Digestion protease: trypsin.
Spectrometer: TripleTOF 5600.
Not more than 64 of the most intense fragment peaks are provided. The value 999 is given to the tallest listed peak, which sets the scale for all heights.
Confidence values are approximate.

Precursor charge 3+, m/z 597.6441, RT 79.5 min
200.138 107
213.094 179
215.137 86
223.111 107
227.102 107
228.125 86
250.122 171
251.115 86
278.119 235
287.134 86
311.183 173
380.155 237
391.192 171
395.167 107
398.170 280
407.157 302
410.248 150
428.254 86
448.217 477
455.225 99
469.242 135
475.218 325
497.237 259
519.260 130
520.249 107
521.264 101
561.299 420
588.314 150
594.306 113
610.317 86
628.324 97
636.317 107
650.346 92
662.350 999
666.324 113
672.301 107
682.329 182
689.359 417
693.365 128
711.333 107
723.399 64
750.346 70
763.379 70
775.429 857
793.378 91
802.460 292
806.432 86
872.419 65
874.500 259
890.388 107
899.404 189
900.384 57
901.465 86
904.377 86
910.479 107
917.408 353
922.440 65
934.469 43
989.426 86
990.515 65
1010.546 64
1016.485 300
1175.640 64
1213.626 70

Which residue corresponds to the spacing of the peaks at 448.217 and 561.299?
The difference is 113.082, which corresponds to leucine or isoleucine (L/I), residue mass 113.084.

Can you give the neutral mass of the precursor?
From (m/z − 1.00728) × 3 we get 1789.910 Da.

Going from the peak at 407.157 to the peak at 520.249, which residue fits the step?
Gap: 113.092 | Match: leucine or isoleucine (L/I) | Residue mass: 113.084

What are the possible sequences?
NYELPDGQVITIGSER 99%

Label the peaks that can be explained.
y6 at 662.350; y7 at 775.429; y4 at 448.217; y5 at 561.299; b8 at 917.408; b3 at 407.157; b9 at 1016.485; int. PDGQ at 398.170; y8 at 874.500; int. PDGQV at 497.237; b2 at 278.119; b8-H2O at 899.404; a2 at 250.122; y3 at 391.192; b4 at 520.249; y2-NH3 at 287.134; b8-NH3 at 900.384

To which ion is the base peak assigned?
Peak at m/z 662.350, assigned y6: the last 6 residues (TIGSER), charge 1+.

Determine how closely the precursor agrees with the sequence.
Theory gives m/z 597.6355; the error is then +14.4 ppm.